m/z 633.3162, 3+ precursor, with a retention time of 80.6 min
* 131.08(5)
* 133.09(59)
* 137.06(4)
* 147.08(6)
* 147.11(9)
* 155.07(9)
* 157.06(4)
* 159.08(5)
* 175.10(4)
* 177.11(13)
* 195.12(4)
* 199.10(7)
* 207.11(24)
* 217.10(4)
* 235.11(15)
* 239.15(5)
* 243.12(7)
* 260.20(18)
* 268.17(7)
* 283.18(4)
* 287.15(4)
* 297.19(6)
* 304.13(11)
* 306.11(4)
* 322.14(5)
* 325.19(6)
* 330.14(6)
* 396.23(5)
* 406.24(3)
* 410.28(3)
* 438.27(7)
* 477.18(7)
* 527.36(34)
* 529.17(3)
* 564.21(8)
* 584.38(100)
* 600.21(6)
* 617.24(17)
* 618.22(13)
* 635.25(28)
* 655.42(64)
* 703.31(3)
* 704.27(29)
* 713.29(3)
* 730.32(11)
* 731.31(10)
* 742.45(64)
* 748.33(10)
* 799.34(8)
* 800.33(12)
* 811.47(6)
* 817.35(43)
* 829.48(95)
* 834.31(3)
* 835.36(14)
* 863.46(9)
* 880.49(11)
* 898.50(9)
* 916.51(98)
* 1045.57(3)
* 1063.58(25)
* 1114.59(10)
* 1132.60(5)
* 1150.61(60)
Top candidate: GTM[+15.9949]GSNALSFSSSAGPGLLK (near certain, 99%)
Modifications: oxidation on M3 | Error: +0.9 ppm | Explained intensity: 76% | Source protein: Keratin, type II cytoskeletal 7 (KRT7, P08729) | Species: Homo sapiens | Neutral mass: 1896.927 Da | Order not shown by the fragments: G1-T2, G4-N6, P16-L18
Assignments: y1 147.11 | y2 260.20 | y5 527.36 | y6 584.38 | y7 655.42 | y8 742.45 | y9 829.48 | y10 916.51 | y11 1063.58 | y12 1150.61 | b2 159.08 | b3 306.11 | b6 564.21 | b7 635.25 | b8 748.33 | b9 835.36 | y9-H2O 811.47 | y9-H2O^2 406.24 | y10-H2O 898.50 | y11-H2O 1045.57 | y12-H2O 1132.60 | b7-H2O 617.24 | b7-NH3 618.22 | b8-H2O 730.32 | b9-H2O 817.35 | a2 131.08 | internal SF-CO 207.11 | internal SF-H2O 217.10 | internal SF 235.11 | internal PGL 268.17 | internal SFS-H2O 304.13 | internal SFS 322.14 | internal GPGL 325.19 | internal GSNA 330.14

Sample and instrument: Material from Homo sapiens was analysed. The sample: material: ovarian tumor tissue; clinical group: high-grade serous ovarian carcinoma; extract: MHC class I immunoprecipitated peptides (W6/32). Undigested sample; no protease applied. Instrument: Q Exactive HF.